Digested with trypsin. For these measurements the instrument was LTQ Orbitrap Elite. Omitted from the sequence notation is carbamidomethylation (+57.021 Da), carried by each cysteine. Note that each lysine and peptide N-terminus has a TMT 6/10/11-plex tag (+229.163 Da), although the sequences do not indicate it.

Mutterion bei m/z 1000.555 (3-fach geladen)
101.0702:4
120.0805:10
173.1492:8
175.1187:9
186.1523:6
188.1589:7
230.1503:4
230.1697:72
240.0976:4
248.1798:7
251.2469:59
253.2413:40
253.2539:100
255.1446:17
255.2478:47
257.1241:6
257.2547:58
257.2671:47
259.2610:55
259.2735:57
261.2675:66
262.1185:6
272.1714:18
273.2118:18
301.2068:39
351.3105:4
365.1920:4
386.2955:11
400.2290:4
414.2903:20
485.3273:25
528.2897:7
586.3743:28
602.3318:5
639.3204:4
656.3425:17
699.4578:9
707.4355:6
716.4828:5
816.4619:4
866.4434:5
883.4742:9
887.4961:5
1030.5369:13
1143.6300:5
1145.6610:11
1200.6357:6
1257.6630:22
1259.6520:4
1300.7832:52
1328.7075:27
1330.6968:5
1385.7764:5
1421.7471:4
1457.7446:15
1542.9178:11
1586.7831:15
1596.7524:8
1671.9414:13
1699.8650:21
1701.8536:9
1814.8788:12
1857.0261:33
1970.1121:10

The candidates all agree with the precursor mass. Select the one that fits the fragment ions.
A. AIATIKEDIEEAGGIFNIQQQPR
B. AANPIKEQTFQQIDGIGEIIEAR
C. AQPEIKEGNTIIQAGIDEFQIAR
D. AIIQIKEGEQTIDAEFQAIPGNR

AIATIKEDIEEAGGIFNIQQQPR, candidate A.

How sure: firm
Annotation: 101.0702 is imm. Q, 120.0805 is imm. F, 175.1187 is y1, 230.1697 is tag ion, 255.1446 is y2-NH3, 257.1241 is internal QQ, 262.1185 is internal FN, 272.1714 is y2, 273.2118 is a1, 301.2068 is b1, 386.2955 is a2, 400.2290 is y3, 414.2903 is b2, 485.3273 is b3, 528.2897 is y4, 586.3743 is b4, 602.3318 is internal KED, 639.3204 is y5-NH3, 656.3425 is y5, 699.4578 is b5, 707.4355 is b9 2+, 866.4434 is y7-NH3, 883.4742 is y7, 1030.5369 is y8, 1143.6300 is y9, 1200.6357 is y10, 1257.6630 is y11, 1300.7832 is b8, 1328.7075 is y12, 1457.7446 is y13, 1542.9178 is b10, 1586.7831 is y14, 1671.9414 is b11, 1699.8650 is y15, 1814.8788 is y16, 1857.0261 is b14, 1970.1121 is b15